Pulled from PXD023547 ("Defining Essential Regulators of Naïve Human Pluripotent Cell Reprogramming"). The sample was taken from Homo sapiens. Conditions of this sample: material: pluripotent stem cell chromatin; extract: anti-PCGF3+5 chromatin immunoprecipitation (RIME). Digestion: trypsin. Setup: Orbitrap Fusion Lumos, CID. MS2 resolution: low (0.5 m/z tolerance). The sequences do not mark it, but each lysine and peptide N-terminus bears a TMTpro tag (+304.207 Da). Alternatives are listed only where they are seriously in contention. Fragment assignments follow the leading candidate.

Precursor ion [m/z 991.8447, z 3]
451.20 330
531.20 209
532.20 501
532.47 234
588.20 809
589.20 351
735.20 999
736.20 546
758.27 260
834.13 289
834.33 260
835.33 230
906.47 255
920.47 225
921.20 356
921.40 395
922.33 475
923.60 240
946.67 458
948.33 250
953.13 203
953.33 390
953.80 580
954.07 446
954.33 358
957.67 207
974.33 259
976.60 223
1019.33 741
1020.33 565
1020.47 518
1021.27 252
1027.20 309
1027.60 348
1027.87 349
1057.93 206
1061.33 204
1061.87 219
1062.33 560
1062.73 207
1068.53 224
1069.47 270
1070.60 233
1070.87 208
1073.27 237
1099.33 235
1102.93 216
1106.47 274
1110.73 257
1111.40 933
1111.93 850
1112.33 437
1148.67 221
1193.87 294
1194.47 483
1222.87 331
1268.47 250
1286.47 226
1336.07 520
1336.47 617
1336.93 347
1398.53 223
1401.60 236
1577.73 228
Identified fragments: y4+ = 531.20, b2+ = 532.20, y5+ = 588.20, y5+ M+1 = 589.20, y6+ = 735.20, y6+ M+1 = 736.20, y7+ = 834.33, b5+ = 920.47, y8+ = 921.40, b14++ = 953.80, b6+ = 1019.33, b6+ M+1 = 1020.33, y18++ = 1027.87, b16-H2O++ = 1061.33, y9+ = 1068.53, b16++ = 1070.87, b7+ = 1106.47, b18++ = 1193.87, y11+ = 1268.47, b20++ = 1286.47, b21++ = 1336.07
Rank 1: NLPQYVSN[+0.9840]ELLEEAFSVFGQVER, probability 0.35; alternatively something unlisted, probability 0.65